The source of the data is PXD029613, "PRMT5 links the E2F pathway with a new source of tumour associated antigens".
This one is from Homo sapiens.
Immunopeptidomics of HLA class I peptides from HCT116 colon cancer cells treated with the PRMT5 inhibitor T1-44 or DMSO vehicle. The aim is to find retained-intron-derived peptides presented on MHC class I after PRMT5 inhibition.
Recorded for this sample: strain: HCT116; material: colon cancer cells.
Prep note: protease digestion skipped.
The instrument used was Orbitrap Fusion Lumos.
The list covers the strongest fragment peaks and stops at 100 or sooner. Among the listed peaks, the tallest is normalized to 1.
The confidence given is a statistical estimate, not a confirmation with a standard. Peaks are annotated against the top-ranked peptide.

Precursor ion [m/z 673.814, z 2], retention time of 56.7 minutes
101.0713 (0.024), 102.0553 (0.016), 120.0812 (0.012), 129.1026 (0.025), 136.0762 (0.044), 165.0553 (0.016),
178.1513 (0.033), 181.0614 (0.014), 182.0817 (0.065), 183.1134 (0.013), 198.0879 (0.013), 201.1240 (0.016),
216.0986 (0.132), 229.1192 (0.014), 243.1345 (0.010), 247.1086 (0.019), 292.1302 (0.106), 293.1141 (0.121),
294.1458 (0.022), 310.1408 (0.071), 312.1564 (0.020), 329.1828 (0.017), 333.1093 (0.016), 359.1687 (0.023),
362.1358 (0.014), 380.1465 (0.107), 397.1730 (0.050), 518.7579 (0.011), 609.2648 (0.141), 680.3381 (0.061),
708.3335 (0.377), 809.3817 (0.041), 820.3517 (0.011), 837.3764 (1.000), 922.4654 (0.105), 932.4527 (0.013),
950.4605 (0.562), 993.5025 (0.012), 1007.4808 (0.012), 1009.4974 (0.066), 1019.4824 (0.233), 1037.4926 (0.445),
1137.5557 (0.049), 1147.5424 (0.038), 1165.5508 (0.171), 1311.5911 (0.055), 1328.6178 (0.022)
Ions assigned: 101.0713 -> imm Q, 102.0553 -> imm E, 136.0762 -> imm Y, 182.0817 -> y1+, 183.1134 -> internal LS-H2O, 198.0879 -> internal SQ-H2O, 201.1240 -> internal LS, 216.0986 -> internal SQ, 229.1192 -> internal VE, 243.1345 -> internal EL, 292.1302 -> y2-H2O+, 293.1141 -> y2-NH3+, 310.1408 -> y2+, 329.1828 -> internal LSQ, 359.1687 -> b3+, 380.1465 -> y3-NH3+, 397.1730 -> y3+, 609.2648 -> b5+, 680.3381 -> a6+, 708.3335 -> b6+, 809.3817 -> a7+, 820.3517 -> b7-NH3+, 837.3764 -> b7+, 922.4654 -> a8+, 932.4527 -> b8-H2O+, 950.4605 -> b8+, 1009.4974 -> a9+, 1019.4824 -> b9-H2O+, 1037.4926 -> b9+, 1137.5557 -> a10+, 1147.5424 -> b10-H2O+, 1165.5508 -> b10+
Top candidate: RSDSYVELSQY
Estimated confidence: confident, 99%
Formula: C58H87N15O22
Calculated mass: 1345.6150 Da
Matched intensity: 93%
Backbone bonds with an ion: 7 of 10
Protein: Nuclear cap-binding protein subunit 2 (NCBP2, P52298)
Position in protein: 10-20
Neutral mass: 1345.613 Da
Order not shown by the fragments: R1-D3, S4-Y5